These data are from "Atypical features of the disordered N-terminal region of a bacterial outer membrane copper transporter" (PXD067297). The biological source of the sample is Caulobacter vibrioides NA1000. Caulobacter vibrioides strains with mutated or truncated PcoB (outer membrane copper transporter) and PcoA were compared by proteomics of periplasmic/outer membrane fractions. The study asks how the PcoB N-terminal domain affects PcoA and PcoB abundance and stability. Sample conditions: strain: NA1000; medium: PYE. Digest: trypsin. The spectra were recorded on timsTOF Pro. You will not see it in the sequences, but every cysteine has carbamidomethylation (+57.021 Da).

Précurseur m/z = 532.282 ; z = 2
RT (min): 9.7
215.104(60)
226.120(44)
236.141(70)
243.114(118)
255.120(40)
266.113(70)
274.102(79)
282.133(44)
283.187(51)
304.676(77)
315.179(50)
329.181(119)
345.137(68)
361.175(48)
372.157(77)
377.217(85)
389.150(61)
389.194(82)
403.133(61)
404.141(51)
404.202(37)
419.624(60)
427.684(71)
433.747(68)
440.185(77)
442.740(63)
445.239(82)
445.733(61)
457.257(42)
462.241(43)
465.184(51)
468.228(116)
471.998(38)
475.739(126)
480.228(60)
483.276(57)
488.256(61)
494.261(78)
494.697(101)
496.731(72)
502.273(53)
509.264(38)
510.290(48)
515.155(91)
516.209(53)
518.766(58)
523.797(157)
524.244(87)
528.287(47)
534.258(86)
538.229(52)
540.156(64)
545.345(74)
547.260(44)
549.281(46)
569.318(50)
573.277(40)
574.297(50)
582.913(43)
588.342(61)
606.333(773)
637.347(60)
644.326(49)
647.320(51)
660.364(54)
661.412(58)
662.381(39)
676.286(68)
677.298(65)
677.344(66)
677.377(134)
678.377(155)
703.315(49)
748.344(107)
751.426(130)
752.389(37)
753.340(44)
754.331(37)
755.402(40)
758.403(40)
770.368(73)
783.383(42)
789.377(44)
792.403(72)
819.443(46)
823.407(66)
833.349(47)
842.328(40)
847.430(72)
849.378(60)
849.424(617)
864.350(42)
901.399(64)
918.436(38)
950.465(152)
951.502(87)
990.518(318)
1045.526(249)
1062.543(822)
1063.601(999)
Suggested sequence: LTGDAPPHGAK - very high
Mods: none | Molecular formula: C46H74N14O15 | Backbone bonds with an ion: 6 of 10 | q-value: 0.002 | Source protein: Cobaltochelatase subunit CobT (CCNA_00708, A0A0H3C7M1) | Protein positions: 156-166 | Order taken from the database: P6-H8, G9-K11
Fragment assignments: y10^2 (475.739), y6 (606.333), y7 (677.377), b8 (789.377), y8 (792.403), y9 (849.424), y10 (950.465)